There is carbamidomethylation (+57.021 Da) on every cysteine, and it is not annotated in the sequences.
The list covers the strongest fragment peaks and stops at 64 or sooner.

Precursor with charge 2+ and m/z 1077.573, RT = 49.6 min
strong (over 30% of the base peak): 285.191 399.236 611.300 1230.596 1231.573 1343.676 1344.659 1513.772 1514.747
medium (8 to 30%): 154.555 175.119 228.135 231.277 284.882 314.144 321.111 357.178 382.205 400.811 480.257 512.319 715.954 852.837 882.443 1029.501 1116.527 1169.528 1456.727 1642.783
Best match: LK(carb)NLEGIINSFGTIMAAYR
Confidence: probable
Alternative assignments: (carb)-LKNLEGIINSFGTIMAAYR [unlikely]
Elemental formula: C96H156N26O28S; Calculated monoisotopic mass: 2153.1303 Da; Cleavages seen: 10 of 18; From protein: Oligomycin sensitivity conferral protein (ANN_24595, A0ABQ8S3U2); Location: 99-117; Protein's organism: Periplaneta americana
Peak labels (best match):
* 175.119 = y1
* 480.257 = y4
* 611.300 = y5
* 882.443 = y8
* 1230.596 = y11
* 1343.676 = y12
* 1513.772 = y14
* 285.191 = b2
* 399.236 = b3
* 512.319 = b4
* 382.205 = b3-NH3
* 228.135 = int(NL)
* 357.178 = int(NLE)

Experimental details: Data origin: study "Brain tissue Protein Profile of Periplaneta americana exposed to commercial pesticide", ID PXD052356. Species of origin: Periplaneta americana. Experimental condition: material: brain tissue; treatment: commercial pesticide (Laxman Rekha). Digest: trypsin. Run on Q Exactive, fragmented with HCD.